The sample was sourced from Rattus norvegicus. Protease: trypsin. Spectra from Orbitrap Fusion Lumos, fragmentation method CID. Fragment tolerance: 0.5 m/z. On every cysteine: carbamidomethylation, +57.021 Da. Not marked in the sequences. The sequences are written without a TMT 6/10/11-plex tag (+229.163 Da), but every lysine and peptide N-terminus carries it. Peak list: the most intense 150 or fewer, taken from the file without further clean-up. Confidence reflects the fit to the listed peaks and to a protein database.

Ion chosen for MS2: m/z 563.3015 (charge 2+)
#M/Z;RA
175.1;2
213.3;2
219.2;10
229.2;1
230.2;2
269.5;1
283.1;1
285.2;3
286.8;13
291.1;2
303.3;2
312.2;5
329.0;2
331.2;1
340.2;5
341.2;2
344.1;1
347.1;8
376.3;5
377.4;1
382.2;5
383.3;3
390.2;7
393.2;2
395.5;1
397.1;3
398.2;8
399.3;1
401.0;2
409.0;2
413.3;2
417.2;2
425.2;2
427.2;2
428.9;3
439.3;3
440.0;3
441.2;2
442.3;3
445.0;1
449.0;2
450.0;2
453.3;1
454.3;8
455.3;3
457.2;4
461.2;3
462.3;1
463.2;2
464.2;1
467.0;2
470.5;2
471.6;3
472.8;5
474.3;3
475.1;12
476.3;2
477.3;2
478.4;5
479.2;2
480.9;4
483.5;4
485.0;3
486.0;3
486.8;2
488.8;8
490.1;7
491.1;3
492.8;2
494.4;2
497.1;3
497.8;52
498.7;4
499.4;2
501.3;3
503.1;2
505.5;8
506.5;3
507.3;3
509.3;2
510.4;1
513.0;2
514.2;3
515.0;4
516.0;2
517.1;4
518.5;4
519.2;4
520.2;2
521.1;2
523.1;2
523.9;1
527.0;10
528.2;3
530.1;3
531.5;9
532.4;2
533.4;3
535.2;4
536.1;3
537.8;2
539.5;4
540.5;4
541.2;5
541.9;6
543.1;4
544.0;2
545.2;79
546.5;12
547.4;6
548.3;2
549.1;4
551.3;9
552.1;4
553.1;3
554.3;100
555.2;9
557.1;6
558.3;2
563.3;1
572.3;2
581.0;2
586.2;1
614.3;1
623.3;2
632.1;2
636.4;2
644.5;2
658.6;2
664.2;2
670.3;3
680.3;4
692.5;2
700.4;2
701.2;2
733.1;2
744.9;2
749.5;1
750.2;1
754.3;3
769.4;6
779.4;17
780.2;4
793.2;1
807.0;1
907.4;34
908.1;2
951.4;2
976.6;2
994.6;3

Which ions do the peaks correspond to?
219.2 (y(2)), 347.1 (y(3)), 393.2 (b(1)), 554.3 (precursor-18^2+), 623.3 (b(3)), 680.3 (b(4)), 779.4 (b(5)), 780.2 (b(5) M+1), 907.4 (b(6)), 994.6 (b(7))

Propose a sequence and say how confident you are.
1) YTEGVQSL - firm

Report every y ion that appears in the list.
y2 and y3.